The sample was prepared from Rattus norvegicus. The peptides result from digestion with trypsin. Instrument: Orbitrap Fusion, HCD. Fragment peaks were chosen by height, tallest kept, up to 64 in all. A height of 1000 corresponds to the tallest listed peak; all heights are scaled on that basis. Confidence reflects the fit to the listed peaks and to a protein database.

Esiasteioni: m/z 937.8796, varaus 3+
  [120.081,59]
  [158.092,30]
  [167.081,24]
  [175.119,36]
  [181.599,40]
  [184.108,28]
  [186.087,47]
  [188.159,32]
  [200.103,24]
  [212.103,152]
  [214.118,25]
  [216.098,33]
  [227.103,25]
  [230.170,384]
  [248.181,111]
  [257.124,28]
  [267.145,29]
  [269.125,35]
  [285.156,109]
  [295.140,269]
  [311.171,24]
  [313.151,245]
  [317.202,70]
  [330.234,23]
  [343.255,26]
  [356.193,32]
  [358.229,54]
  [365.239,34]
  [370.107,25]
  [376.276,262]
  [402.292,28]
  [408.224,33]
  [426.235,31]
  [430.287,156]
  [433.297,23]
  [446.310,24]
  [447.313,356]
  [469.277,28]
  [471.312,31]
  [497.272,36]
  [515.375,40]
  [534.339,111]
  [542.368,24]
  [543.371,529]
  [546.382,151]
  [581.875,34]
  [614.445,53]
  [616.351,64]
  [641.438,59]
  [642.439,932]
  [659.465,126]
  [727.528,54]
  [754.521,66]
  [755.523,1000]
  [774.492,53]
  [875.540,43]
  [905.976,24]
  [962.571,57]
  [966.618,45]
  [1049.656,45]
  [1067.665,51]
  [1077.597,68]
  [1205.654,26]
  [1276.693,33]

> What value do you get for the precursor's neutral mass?
2810.617 Da, which is the difference m/z − 1.00728 multiplied by 3.

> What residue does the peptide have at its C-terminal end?
Lysine, symbol K.

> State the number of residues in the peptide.
Residues: 23.

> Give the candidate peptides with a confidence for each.
* [+229.1629]-SLLVIPNTLAVNAAQDSTDLVAK[+229.1629]	99%

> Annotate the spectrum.
internal NA-CO (158.092), internal PN-CO (184.108), internal NA (186.087), internal AQ (200.103), internal PN (212.103), internal VN (214.118), internal NT (216.098), intact tag (230.170), internal NAA (257.124), internal AVN (285.156), internal PNT-H2O (295.140), internal PNT (313.151), b_1 (317.202), y_4(2+) (330.234), internal AVNA (356.193), y_1 (376.276), a_2 (402.292), internal IPNT (426.235), b_2 (430.287), y_2 (447.313), internal PNTLA (497.272), a_3 (515.375), b_3 (543.371), y_3 (546.382), a_4 (614.445), b_4 (642.439), y_4 (659.465), a_5 (727.528), b_5 (755.523), y_5 (774.492), y_6 (875.540), y_7 (962.571), b_7 (966.618), b_8-H2O (1049.656), b_8 (1067.665), y_8 (1077.597), y_9 (1205.654), y_10 (1276.693)